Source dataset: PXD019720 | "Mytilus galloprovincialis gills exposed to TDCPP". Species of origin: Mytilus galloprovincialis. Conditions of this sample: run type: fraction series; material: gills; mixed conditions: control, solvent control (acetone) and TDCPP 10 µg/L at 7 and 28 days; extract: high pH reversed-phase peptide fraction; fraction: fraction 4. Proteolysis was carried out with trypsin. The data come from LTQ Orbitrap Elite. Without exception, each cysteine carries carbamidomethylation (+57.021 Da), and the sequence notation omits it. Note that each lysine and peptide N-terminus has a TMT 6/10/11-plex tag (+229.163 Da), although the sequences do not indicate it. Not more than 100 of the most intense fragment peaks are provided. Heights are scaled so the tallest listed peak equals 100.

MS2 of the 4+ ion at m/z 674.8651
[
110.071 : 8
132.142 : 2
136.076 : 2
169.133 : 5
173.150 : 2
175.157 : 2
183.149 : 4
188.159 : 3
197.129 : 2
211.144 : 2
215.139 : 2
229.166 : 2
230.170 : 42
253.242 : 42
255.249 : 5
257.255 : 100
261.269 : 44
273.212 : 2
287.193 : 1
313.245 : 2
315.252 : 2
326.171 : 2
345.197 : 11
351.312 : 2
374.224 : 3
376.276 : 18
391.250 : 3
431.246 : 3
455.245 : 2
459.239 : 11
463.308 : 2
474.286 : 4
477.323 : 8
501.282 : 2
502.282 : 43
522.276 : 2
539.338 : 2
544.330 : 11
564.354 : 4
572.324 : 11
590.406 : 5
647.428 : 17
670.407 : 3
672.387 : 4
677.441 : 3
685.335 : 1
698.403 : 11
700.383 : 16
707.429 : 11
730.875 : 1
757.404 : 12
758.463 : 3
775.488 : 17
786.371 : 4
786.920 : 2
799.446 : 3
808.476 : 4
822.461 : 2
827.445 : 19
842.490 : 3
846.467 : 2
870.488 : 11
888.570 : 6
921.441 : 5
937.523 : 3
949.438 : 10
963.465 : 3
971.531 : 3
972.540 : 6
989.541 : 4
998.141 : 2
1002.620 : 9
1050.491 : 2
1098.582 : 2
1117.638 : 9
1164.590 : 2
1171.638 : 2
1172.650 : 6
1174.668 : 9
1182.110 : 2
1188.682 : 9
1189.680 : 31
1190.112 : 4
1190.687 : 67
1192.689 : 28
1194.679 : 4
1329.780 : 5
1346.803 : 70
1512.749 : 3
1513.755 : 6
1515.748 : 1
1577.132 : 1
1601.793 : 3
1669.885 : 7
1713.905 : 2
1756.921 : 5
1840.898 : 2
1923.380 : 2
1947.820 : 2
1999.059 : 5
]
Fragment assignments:
| m/z | ion |
|---|---|
| 110.071 | imm. H |
| 136.076 | imm. Y |
| 230.170 | cleaved tag |
| 287.193 | b1 |
| 374.224 | b2 |
| 376.276 | y1 |
| 474.286 | a3 |
| 502.282 | b3 |
| 539.338 | y2 |
| 670.407 | a5 |
| 698.403 | b5 |
| 707.429 | y4 |
| 786.920 | y11^2 |
| 799.446 | a6 |
| 822.461 | y5 |
| 827.445 | b6 |
| 1098.582 | y7-NH3 |
| 1669.885 | y12 |
| 1756.921 | y13 |
| 1999.059 | y15 |
Best hit: GSQPVEISPIEQSHRDPAYK [very high]
Modifications: only the fixed ones | Molecular formula: C113[13C]8H192N30[15N]2O37 | Calculated monoisotopic mass: 2695.4335 Da | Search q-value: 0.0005 | Measured neutral mass: 2695.431 Da